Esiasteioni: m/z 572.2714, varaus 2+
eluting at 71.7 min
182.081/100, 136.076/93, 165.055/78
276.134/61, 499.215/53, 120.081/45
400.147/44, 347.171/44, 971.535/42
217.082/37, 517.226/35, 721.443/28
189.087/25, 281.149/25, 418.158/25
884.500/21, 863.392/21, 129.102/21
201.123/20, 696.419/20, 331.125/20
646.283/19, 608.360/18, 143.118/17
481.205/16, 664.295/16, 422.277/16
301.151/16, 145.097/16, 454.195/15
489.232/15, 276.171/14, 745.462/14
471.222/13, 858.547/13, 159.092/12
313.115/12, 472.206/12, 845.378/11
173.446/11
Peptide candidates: {"SENSVFQAVY": 0.99}
PTMs: none | Calculated monoisotopic mass: 1142.5244 Da | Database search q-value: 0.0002 | Protein: Transmembrane and coiled-coil domain-containing protein 3 (TMCO3, Q6UWJ1) | Protein positions: 106-115 | Protein's organism: Homo sapiens | Stretches of unproven order: S1-E2, Q7-A8
Assigned peaks: {"immonium F": 120.081, "immonium Y": 136.076, "y1": 182.081, "a2": 189.087, "b2": 217.082, "int(FQ)": 276.134, "y2": 281.149, "int(NSV)": 301.151, "b3-H2O": 313.115, "b3": 331.125, "int(FQA)": 347.171, "b4-H2O": 400.147, "b4": 418.158, "a5": 489.232, "b5-H2O": 499.215, "b5": 517.226, "b6-H2O": 646.283, "b6": 664.295, "b8-H2O": 845.378, "b8": 863.392}
Probably mixed in: ATSYLWFKK/2 at m/z 572.31, with y3 422.277, y4 608.360, y5 721.443, y6 884.500, y7 971.535

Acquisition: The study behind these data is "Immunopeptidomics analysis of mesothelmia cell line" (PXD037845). The specimen is from Homo sapiens. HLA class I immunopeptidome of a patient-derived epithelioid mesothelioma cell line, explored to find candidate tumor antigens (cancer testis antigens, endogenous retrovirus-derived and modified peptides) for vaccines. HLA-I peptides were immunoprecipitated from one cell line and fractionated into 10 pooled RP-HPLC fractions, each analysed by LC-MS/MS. No protease was added before measurement. Spectra were acquired on Orbitrap Fusion.